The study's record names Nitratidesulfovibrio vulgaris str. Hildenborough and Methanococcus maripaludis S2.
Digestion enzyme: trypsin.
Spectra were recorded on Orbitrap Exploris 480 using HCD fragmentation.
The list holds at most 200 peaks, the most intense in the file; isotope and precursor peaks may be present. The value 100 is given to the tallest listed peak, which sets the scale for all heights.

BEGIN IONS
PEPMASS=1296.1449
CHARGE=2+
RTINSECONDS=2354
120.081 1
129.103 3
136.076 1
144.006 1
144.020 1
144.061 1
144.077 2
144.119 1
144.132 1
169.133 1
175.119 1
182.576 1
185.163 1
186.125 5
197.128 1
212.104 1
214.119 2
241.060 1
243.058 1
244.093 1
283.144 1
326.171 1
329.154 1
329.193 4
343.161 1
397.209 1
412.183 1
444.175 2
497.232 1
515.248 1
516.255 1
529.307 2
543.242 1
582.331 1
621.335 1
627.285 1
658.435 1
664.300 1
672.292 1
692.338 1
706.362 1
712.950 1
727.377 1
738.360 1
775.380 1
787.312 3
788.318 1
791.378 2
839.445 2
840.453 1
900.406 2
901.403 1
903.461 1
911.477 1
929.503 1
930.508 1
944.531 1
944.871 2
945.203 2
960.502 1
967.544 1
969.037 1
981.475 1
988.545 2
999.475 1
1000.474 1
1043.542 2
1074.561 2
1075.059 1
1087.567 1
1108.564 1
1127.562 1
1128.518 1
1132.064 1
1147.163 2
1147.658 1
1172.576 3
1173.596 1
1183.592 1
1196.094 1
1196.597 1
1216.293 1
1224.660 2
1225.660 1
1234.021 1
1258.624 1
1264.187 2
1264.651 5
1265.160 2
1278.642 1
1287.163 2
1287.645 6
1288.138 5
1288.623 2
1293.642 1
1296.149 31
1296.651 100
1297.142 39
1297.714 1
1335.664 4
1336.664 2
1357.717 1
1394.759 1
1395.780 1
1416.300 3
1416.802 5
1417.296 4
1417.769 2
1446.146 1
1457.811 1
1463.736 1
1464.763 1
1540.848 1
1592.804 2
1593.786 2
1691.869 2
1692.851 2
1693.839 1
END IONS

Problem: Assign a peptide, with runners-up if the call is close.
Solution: {"AEQDVEDIVEKYENGTLESLPGR": "90%"}

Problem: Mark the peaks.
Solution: 1287.645 [prec-NH3(2+)], 1288.138 [prec-NH3(2+) 13C], 329.193 [y3], 1335.664 [y12], 1172.576 [y11], 787.312 [b7], 1336.664 [y12 13C], 529.307 [y5], 1592.804 [y14], 444.175 [b4], 900.406 [b8], 1691.869 [y15], 1074.561 [y19(2+)], 1043.542 [y10], 543.242 [b5], 175.119 [y1], 1463.736 [y13], 136.076 [immonium Y], 901.403 [b8 13C], 999.475 [b9], 1128.518 [b10], 1196.094 [y21(2+)], 1075.059 [y19(2+) 13C], 929.503 [y9], 1132.064 [y20(2+)], 960.502 [y17(2+)], 1196.597 [y21(2+) 13C], 672.292 [b6], 343.161 [int. QDV], 930.508 [y9 13C], 981.475 [b9-H2O], 515.248 [a5], 1000.474 [b9 13C], 788.318 [b7 13C], 911.477 [y9-H2O], 329.154 [b3]

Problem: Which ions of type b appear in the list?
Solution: b3, b4, b5, b6, b7, b8, b9 and b10.

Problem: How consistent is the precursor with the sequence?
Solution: Expected m/z 1296.1272; deviation +13.7 ppm.

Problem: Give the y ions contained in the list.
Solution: y1, y3, y5, y9, y10, y11, y12, y13, y14, y15, y17, y19, y20 and y21.